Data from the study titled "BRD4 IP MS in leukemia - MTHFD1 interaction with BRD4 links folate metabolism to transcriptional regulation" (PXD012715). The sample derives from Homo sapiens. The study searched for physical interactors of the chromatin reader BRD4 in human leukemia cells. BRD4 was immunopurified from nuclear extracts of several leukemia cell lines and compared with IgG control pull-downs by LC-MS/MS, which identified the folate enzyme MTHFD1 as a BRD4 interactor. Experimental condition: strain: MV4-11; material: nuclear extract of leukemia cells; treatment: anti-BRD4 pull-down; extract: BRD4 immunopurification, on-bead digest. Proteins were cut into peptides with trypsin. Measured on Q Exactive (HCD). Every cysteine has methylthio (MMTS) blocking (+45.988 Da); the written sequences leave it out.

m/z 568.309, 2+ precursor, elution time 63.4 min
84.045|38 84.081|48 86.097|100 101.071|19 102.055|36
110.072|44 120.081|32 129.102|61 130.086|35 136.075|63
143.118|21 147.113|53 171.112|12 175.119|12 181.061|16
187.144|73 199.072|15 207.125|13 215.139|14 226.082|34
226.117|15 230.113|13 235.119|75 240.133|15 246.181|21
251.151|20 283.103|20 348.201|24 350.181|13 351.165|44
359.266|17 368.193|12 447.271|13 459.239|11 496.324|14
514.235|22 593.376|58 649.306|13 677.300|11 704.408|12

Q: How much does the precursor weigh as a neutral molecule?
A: First m/z − 1.00728, then × 2: 1134.603 Da.

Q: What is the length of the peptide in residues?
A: Length: 10 residues.

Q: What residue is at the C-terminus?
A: Lysine, i.e. K.

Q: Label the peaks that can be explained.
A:
mz,ion
147.113,y1 +K
246.181,y2 +V
359.266,y3 +L
496.324,y4 +H
593.376,y5 +P
129.102,y1-H2O
130.086,y1-NH3
704.408,y6-H2O
226.082,b2-H2O
283.103,b3-H2O
102.055,a1
348.201,internal PHL
447.271,internal PHLV
84.045,Imm-E-H2O
84.081,Imm-K-NH3
86.097,Imm-L/I
110.072,Imm-H

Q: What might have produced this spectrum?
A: ENGLEPHLVK (prob. 0.99)

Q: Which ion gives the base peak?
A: m/z 86.097 = Imm-L/I; the immonium ion of leucine or isoleucine.

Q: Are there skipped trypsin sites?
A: Missed cleavages: none.

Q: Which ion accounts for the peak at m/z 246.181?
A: The signal at m/z 246.181 corresponds to y2, namely the last 2 residues (VK), charge 1+.